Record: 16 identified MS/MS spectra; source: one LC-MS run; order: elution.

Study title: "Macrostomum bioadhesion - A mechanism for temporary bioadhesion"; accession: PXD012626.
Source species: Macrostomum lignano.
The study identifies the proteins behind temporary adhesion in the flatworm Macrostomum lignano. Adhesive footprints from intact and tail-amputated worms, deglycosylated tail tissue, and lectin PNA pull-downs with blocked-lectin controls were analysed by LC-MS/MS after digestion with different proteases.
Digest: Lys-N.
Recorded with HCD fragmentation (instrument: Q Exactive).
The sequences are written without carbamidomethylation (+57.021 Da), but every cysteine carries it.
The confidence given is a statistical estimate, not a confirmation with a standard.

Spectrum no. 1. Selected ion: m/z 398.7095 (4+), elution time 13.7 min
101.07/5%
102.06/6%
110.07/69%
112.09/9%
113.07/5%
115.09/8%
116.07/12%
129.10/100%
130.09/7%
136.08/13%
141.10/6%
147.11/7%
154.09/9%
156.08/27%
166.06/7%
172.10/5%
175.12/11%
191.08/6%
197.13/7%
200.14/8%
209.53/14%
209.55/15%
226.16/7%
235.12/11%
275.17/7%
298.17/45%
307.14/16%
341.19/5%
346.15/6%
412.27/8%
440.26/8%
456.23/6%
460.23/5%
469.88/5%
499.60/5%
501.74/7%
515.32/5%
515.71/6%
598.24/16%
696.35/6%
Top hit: KPHNIGGNPRVDCK 90%
Molecular formula: C66H110N24O20S | Monoisotopic mass: 1590.8049 Da | Cleavages seen: 4 of 13
Ions assigned: y1-H2O = 129.10, imm H = 110.07, y2 = 307.14, imm R-NH3 = 112.09, y9(2+) = 501.74, y1-NH3 = 130.09, y1 = 147.11, b2 = 226.16, y12(3+) = 456.23, b4-NH3 = 460.23

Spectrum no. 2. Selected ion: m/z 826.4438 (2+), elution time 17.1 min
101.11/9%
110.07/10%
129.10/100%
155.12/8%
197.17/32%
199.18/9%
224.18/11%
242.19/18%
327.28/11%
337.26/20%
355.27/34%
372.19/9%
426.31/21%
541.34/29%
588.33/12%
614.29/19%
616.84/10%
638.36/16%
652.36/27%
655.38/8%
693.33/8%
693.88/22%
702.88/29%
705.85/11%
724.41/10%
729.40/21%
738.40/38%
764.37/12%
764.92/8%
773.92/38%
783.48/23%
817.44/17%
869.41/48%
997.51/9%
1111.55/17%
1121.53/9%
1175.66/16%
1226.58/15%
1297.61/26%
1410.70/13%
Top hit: KLIADNKPSAHGATAAS 99%
Molecular formula: C70H118N22O24 | Monoisotopic mass: 1650.8689 Da | Cleavages seen: 13 of 16
Ions assigned: y10 = 869.41, b16(2+) = 773.92, b15(2+) = 738.40, b3 = 355.27, b5 = 541.34, b14(2+) = 702.88, b13(2+) = 652.36, y14 = 1297.61, b7 = 783.48, b14-H2O(2+) = 693.88, b15-H2O(2+) = 729.40, b4 = 426.31, b3-H2O = 337.26, y7 = 614.29, b2 = 242.19, y12 = 1111.55, precursor-H2O(2+) = 817.44, b11 = 1175.66, y13 = 1226.58, y15 = 1410.70, b11(2+) = 588.33, y15(2+) = 705.85, b2-H2O = 224.18, a3 = 327.28, b12(2+) = 616.84, imm H = 110.07, a1 = 101.11, y11 = 997.51, b6 = 655.38, b16-H2O(2+) = 764.92

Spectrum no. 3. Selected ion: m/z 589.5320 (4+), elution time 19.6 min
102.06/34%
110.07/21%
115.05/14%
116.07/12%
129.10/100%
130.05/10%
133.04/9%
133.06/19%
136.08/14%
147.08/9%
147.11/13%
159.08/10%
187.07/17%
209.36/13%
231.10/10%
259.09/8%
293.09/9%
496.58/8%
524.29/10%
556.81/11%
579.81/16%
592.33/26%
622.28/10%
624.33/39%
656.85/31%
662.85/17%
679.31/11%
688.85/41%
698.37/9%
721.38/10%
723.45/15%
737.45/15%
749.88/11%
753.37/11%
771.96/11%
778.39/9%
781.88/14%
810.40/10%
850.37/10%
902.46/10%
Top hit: KYESGGGGGGEEAEEIKRRM[+15.9949]QA 90%
Molecular formula: C95H155N31O37S | Monoisotopic mass: 2354.0921 Da | Cleavages seen: 8 of 21
Ions assigned: y11(2+) = 688.85, y10(2+) = 624.33, imm E = 102.06, y11-CH4SO(2+) = 656.85, y10-CH4SO(2+) = 592.33, y9-H2O(2+) = 579.81, y13(2+) = 781.88, imm Y = 136.08, y13-CH4SO(2+) = 749.88, b7 = 679.31, y12(2+) = 753.37, y12-CH4SO(2+) = 721.38, y14(2+) = 810.40, y8(2+) = 524.29, b6 = 622.28, b10 = 850.37, y14-CH4SO(2+) = 778.39

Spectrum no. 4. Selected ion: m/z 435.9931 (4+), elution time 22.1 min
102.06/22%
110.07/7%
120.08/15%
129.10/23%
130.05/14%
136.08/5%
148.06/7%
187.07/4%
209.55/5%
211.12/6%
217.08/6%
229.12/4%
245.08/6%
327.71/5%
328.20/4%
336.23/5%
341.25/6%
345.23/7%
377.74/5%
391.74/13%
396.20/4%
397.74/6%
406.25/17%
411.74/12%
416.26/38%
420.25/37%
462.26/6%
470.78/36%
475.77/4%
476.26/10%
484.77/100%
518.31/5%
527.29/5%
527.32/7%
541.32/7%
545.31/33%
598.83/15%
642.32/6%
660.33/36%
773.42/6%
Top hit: KRRAAAQGELDEARGL 99%
Molecular formula: C71H125N27O24 | Monoisotopic mass: 1739.9391 Da | Cleavages seen: 8 of 15
Ions assigned: b9(2+) = 484.77, y4 = 416.26, b8(2+) = 420.25, y6 = 660.33, y5 = 545.31, imm E = 102.06, b11(2+) = 598.83, b7(2+) = 391.74, b8-NH3(2+) = 411.74, b9-NH3(2+) = 476.26, y3 = 345.23, b10(2+) = 541.32, int(DE) = 245.08, y7 = 773.42, y6-H2O = 642.32, int(DE-CO) = 217.08, y5-H2O = 527.29, b6(2+) = 327.71, y3-NH3 = 328.20, int(LD) = 229.12, b9-H2O(2+) = 475.77, int(GE) = 187.07

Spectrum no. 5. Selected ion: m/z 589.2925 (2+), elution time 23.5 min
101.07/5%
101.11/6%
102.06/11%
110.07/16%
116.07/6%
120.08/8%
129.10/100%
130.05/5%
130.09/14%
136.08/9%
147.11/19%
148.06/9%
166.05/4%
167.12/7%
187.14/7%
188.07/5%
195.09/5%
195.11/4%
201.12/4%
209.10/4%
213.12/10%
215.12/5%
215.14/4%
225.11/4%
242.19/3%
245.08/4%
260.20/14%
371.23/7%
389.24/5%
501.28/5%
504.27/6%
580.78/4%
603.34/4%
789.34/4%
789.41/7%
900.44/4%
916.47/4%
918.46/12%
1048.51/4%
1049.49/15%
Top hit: KMEGEVDELK 99%
Molecular formula: C49H84N12O19S | Monoisotopic mass: 1176.5696 Da | Cleavages seen: 6 of 9
Ions assigned: y1-H2O = 129.10, y1 = 147.11, y9 = 1049.49, y1-NH3 = 130.09, y2 = 260.20, imm E = 102.06, y3-H2O = 371.23, y4 = 504.27, a1 = 101.11, y3 = 389.24, y8-H2O = 900.44, precursor-NH3(2+) = 580.78, y5 = 603.34, b7 = 789.34, y2-H2O = 242.19

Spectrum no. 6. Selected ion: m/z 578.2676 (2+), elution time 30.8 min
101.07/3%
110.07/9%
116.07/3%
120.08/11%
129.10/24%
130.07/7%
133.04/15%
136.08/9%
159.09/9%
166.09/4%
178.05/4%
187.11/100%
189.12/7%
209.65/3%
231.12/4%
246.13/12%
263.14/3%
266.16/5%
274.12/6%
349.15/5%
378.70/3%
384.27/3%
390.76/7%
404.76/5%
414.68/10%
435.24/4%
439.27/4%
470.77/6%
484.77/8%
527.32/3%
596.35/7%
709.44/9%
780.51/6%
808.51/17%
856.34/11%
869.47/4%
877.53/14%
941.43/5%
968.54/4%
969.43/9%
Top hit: KHEDCWIPA 90%
Molecular formula: C51H74N14O15S | Monoisotopic mass: 1154.5179 Da | Cleavages seen: 3 of 8
Ions assigned: y2 = 187.11, imm C(cam) = 133.04, b6 = 856.34, b7 = 969.43, imm H = 110.07, imm W = 159.09, b2 = 266.16, a7 = 941.43

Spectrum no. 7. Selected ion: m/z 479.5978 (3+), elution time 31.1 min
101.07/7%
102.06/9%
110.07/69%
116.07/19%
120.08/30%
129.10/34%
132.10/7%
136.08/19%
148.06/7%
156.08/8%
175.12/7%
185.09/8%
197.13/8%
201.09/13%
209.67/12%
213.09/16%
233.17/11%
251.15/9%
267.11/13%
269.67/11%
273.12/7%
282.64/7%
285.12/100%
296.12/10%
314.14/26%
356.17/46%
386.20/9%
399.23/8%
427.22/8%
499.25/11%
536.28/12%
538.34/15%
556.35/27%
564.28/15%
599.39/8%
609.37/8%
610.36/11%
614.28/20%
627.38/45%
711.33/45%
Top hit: KLINSAVPDTIHE 99%
Molecular formula: C63H105N17O21 | Monoisotopic mass: 1435.7671 Da | Cleavages seen: 7 of 12
Ions assigned: y2 = 285.12, imm H = 110.07, y6(2+) = 356.17, y6 = 711.33, b6 = 627.38, b5 = 556.35, int(PDT) = 314.14, y5 = 614.28, int(PD) = 213.09, b5-H2O = 538.34, int(PDTIH) = 564.28, y2-H2O = 267.11, y4 = 499.25, b6-NH3 = 610.36, b5-H2O(2+) = 269.67, int(PDT-H2O) = 296.12, imm E = 102.06, int(INSA) = 386.20, int(IH) = 251.15, b6-H2O = 609.37, int(PD-CO) = 185.09, int(VP) = 197.13, int(PDTI) = 427.22, a6 = 599.39, int(NSA) = 273.12, y1 = 148.06

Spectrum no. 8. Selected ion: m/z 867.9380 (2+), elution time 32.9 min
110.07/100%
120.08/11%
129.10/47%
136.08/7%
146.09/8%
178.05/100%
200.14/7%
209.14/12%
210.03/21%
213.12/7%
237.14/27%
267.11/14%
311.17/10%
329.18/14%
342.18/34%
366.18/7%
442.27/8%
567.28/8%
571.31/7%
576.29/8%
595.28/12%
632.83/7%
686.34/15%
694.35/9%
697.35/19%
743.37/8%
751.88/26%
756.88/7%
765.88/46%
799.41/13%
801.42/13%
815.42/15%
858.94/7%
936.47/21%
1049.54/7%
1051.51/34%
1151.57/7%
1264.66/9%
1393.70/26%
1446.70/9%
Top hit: KAELEDLHSQLEHVS 99%
Molecular formula: C74H119N21O27 | Monoisotopic mass: 1733.8584 Da | Cleavages seen: 11 of 14
Ions assigned: imm H = 110.07, b13(2+) = 765.88, y3 = 342.18, int(HV) = 237.14, b12 = 1393.70, b8 = 936.47, b12(2+) = 697.35, b14(2+) = 815.42, b6 = 686.34, int(EH) = 267.11, b3 = 329.18, int(HV-CO) = 209.14, b3-H2O = 311.17, b11 = 1264.66, y6-H2O = 694.35, b10-H2O(2+) = 567.28, b4 = 442.27, b10(2+) = 576.29, int(DLH) = 366.18, b2 = 200.14, b13-H2O(2+) = 756.88, y9 = 1049.54, b5 = 571.31, b11(2+) = 632.83, precursor-H2O(2+) = 858.94, b10 = 1151.57

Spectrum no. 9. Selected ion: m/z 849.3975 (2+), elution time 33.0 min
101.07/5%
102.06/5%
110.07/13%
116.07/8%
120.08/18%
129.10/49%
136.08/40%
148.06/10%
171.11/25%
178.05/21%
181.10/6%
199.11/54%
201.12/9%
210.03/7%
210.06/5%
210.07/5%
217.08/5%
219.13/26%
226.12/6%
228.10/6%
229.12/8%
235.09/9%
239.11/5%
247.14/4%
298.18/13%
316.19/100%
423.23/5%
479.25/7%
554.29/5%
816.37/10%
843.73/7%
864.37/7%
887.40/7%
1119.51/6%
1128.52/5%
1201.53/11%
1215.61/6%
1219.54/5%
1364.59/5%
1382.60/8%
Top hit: KDNQCGIASSASYPTV 90%
Molecular formula: C70H112N20O27S | Monoisotopic mass: 1696.7726 Da | Cleavages seen: 5 of 15
Ions assigned: y3 = 316.19, int(PT) = 199.11, imm Y = 136.08, y2 = 219.13, int(GI) = 171.11, y3-H2O = 298.18, b12-H2O = 1201.53, b7 = 816.37, y2-H2O = 201.12, b13 = 1382.60, y4 = 479.25, b8 = 887.40, int(PT-H2O) = 181.10, b2-H2O = 226.12, b13-H2O = 1364.59, b12 = 1219.54, imm Q = 101.07

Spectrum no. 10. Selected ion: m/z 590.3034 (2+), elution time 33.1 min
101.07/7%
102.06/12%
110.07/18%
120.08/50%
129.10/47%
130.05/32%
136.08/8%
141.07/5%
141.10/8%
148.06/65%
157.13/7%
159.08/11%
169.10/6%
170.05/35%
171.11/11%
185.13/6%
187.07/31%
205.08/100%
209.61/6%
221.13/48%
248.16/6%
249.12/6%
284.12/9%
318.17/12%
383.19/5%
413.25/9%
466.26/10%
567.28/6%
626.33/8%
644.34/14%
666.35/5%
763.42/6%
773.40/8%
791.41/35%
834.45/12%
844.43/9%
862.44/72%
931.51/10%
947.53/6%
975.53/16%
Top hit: KGVGASGSFALGE 99%
Molecular formula: C51H82N14O18 | Monoisotopic mass: 1178.5932 Da | Cleavages seen: 6 of 12
Ions assigned: y2 = 205.08, b10 = 862.44, y1 = 148.06, imm F = 120.08, b9 = 791.41, y1-H2O = 130.05, y2-H2O = 187.07, b11 = 975.53, b8 = 644.34, a10 = 834.45, imm E = 102.06, y3 = 318.17, int(LG) = 171.11, int(AS) = 159.08, b5 = 413.25, b10-H2O = 844.43, b8-H2O = 626.33, b9-H2O = 773.40, int(AL-CO) = 157.13, b2-NH3 = 169.10, a11 = 947.53, int(AL) = 185.13, int(AS-H2O) = 141.07

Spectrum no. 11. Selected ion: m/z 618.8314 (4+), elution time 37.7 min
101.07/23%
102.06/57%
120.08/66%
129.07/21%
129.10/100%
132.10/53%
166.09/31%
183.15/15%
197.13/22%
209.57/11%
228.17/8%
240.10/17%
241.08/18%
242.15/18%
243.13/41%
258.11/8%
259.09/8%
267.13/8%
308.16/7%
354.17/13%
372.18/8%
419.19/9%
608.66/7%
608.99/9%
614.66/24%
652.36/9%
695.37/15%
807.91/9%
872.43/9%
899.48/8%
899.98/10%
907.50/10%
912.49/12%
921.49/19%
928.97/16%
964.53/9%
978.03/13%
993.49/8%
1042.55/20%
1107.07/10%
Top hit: KVLETRSIADEERVNTLEEQL 90%
Molecular formula: C104H178N30O39 | Monoisotopic mass: 2471.2867 Da | Cleavages seen: 6 of 20
Ions assigned: imm E = 102.06, y1 = 132.10, y2-NH3 = 243.13, b16(3+) = 614.66, imm Q = 101.07, b18(2+) = 1042.55, b16(2+) = 921.49, y2-H2O = 242.15, b18(3+) = 695.37, b17(2+) = 978.03, b16-H2O(2+) = 912.49, b19(2+) = 1107.07, b17(3+) = 652.36, y17-NH3(2+) = 993.49, y3-NH3 = 372.18, b2 = 228.17

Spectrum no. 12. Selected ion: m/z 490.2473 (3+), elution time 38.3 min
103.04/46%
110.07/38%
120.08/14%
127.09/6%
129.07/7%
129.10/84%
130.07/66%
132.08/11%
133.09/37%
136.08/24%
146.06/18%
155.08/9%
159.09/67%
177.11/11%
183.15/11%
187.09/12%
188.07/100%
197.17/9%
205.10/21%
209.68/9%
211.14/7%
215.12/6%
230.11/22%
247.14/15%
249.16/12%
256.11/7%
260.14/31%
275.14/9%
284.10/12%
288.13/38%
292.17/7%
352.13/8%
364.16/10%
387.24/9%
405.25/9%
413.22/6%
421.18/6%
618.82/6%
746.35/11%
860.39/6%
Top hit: KYLPEHGPLDNW 90%
Molecular formula: C69H97N17O19 | Monoisotopic mass: 1467.7147 Da | Cleavages seen: 4 of 11
Ions assigned: imm W = 159.09, imm H = 110.07, imm Y = 136.08, y1 = 205.10, y1-H2O = 187.09, int(PEH) = 364.16, b3 = 405.25, b2-NH3 = 275.14, b3-H2O = 387.24, b2 = 292.17, int(PEHG) = 421.18, b7(2+) = 413.22

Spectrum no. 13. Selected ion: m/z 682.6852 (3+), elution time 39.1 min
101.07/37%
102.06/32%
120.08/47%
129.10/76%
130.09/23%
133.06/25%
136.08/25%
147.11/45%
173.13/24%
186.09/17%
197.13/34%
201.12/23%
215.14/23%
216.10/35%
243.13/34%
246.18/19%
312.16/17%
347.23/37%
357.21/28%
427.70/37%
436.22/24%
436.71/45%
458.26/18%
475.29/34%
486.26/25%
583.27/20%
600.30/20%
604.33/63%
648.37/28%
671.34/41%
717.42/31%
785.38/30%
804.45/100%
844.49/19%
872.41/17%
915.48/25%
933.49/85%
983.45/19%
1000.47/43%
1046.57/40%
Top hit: KDLENANSQLESLEQTVK 99%
Molecular formula: C85H144N24O34 | Monoisotopic mass: 2045.0277 Da | Cleavages seen: 15 of 17
Ions assigned: y7 = 804.45, y8 = 933.49, y1-H2O = 129.10, y5 = 604.33, y1 = 147.11, b8(2+) = 436.71, b9 = 1000.47, b6 = 671.34, y9 = 1046.57, imm Q = 101.07, y3 = 347.23, b8-H2O(2+) = 427.70, int(SQ) = 216.10, int(LE) = 243.13, y4 = 475.29, imm E = 102.06, y6 = 717.42, b7 = 785.38, b3 = 357.21, y8-H2O = 915.48, b4 = 486.26, int(SL-CO) = 173.13, y1-NH3 = 130.09, int(LE-CO) = 215.14, int(SL) = 201.12, b5 = 600.30, b5-NH3 = 583.27, y2 = 246.18, b9-NH3 = 983.45, y4-NH3 = 458.26, b8 = 872.41, int(NA) = 186.09

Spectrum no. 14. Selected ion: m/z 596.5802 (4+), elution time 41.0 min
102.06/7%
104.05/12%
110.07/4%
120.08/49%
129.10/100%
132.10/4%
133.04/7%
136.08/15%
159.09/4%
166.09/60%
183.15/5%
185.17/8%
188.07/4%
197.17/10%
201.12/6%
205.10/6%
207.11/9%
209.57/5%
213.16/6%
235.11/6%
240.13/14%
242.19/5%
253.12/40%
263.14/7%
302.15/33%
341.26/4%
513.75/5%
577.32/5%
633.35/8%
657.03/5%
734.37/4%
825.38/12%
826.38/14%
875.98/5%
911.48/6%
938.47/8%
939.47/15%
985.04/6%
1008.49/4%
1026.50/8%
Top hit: KIVINKDQNRLSPDEIEKMI 90%
Molecular formula: C103H179N29O33S | Monoisotopic mass: 2382.2941 Da | Cleavages seen: 5 of 19
Ions assigned: imm M = 104.05, imm E = 102.06, y2 = 263.14, b15(2+) = 875.98, b2 = 242.19, b3 = 341.26, y1 = 132.10

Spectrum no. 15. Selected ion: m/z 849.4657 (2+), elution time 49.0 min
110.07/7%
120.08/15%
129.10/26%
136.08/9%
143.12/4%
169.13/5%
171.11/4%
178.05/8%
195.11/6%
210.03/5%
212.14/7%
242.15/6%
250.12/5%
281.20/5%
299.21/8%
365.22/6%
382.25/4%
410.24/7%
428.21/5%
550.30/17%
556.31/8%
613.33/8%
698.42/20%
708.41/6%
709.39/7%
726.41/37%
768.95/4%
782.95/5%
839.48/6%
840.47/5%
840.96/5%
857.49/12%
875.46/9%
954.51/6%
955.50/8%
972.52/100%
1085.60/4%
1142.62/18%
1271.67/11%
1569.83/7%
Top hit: KGLQEGIPPLDRFLD 99%
Molecular formula: C77H124N20O23 | Monoisotopic mass: 1696.9148 Da | Cleavages seen: 9 of 14
Ions assigned: y8 = 972.52, b7 = 726.41, a7 = 698.42, y10 = 1142.62, y4 = 550.30, imm F = 120.08, y11 = 1271.67, y7 = 875.46, y8-NH3 = 955.50, b3 = 299.21, b6 = 613.33, b5 = 556.31, b4-NH3 = 410.24, b7-NH3 = 709.39, y14 = 1569.83, int(PP) = 195.11, b7-H2O = 708.41, y8-H2O = 954.51, int(GIPP) = 365.22, int(LQ) = 242.15, b14(2+) = 782.95, b3-H2O = 281.20, precursor-H2O(2+) = 840.47, precursor-NH3(2+) = 840.96, int(GLQE) = 428.21, y9 = 1085.60, int(GL) = 171.11, int(GL-CO) = 143.12

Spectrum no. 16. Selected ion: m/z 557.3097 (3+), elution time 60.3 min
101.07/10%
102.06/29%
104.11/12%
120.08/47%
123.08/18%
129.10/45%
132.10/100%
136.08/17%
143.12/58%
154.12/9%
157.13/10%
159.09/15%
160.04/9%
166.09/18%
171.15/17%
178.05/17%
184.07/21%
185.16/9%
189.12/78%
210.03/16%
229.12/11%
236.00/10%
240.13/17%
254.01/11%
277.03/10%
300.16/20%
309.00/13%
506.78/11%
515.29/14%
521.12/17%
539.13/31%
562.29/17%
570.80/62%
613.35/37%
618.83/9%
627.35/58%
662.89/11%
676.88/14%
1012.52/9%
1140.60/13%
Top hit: KEDAVARIEQLVEGL 90%
Molecular formula: C72H124N20O25 | Monoisotopic mass: 1668.9046 Da | Cleavages seen: 6 of 14
Ions assigned: y1 = 132.10, y2 = 189.12, b10(2+) = 570.80, b11(2+) = 627.35, imm E = 102.06, y3-H2O = 300.16, b2-H2O = 240.13, b10-NH3(2+) = 562.29, b12(2+) = 676.88, b10 = 1140.60, b9(2+) = 506.78, int(VE) = 229.12, imm Q = 101.07, b11-NH3(2+) = 618.83